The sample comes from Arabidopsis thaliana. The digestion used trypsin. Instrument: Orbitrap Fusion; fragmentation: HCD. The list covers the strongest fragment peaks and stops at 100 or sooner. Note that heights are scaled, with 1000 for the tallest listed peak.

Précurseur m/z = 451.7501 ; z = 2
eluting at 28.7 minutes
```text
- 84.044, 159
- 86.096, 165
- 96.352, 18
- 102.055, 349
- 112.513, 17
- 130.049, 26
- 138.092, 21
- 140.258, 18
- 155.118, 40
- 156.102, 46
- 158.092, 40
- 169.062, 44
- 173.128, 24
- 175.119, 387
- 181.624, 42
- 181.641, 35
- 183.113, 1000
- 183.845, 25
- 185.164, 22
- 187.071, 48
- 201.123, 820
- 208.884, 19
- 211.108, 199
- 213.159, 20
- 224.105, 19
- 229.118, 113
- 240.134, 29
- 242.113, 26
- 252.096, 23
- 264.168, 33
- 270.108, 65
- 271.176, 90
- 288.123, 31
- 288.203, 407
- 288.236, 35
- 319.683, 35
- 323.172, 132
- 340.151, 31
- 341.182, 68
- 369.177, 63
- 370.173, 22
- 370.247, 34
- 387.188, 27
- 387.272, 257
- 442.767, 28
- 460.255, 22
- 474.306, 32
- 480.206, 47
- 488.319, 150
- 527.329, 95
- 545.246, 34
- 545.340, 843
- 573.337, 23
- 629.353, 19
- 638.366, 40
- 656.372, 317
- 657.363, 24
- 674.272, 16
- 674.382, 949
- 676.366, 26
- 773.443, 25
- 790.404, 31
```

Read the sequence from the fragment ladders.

From precursor m/z 451.7501 and charge 2+, the neutral mass comes to 901.486 Da.

y series read C-terminus first; origin at water plus a proton (19.018):
y1 175.119: +156.101 = R
y2 288.203: +113.084 = L/I
y3 387.272: +99.069 = V
y4 488.319: +101.047 = T
y5 545.340: +57.021 = G
y6 674.382: +129.042 = E
The gap from the last y ion to the whole peptide (MH+) is 228.11, which corresponds to a mass that would fit D + L/I, or E + V, or M + P

Sequence with mass gaps: {228.11}EGTVLR. L is written for L/I.

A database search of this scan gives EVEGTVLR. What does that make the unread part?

228.11: EV, 228.111 by calculation
The whole peptide comes to 901.487 Da, against 901.486 measured.

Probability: 99%
Peak assignments:
- y6, 674.382
- y5, 545.340
- a2, 201.123
- y2, 288.203
- y1, 175.119
- a1, 102.055
- y6-H2O, 656.372
- y3, 387.272
- b2-H2O, 211.108
- L/I immonium, 86.096
- E-H2O immonium, 84.044
- y4, 488.319
- b2, 229.118
- y5-H2O, 527.329
- y2-NH3, 271.176
- int. EG, 187.071
- int. EG-H2O, 169.062
- y1-NH3, 158.092
- y3-NH3, 370.247
- y5-H2O++, 264.168
- b3-H2O, 340.151
- int. VEGT, 387.188
- y6-NH3, 657.363
- int. VL-CO, 185.164
- int. VL, 213.159